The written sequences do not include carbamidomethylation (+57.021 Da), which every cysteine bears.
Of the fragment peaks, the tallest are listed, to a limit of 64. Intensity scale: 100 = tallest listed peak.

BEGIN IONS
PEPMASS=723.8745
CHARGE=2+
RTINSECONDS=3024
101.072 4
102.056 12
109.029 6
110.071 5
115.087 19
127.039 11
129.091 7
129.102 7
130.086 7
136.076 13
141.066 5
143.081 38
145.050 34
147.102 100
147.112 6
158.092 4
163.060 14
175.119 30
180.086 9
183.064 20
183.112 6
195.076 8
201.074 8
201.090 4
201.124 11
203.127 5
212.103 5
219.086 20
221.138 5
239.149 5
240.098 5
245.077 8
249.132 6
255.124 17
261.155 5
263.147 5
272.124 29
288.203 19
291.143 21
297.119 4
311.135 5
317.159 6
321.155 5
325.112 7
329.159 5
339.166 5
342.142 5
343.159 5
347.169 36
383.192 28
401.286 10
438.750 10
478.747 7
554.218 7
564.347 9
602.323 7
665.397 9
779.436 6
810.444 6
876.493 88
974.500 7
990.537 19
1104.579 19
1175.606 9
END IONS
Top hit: AAEANNPNTYIIR (near certain, 99%)
Elemental formula: C62H99N19O21 | Precursor error: +5.6 ppm | Explained intensity: 41% | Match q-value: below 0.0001 | Measured neutral mass: 1445.734 Da | Residues whose order the peaks leave open: none
Matched peaks: 102.056 Imm-E, 115.087 a2, 136.076 Imm-Y, 143.081 b2, 158.092 y1-NH3, 175.119 y1, 272.124 b3, 288.203 y2, 343.159 b4, 401.286 y3, 438.750 y7 2+, 554.218 b6-NH3, 564.347 y4, 665.397 y5, 779.436 y6, 876.493 y7, 990.537 y8, 1104.579 y9, 1175.606 y10

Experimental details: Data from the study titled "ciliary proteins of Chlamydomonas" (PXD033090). The material is from Chlamydomonas reinhardtii. Sample details: strain: 21gr (CC-1690, mt+); genotype: wild type; material: cilia. Proteins were proteolysed with trypsin. Instrument used: Q Exactive HF. Fragmentation used: HCD.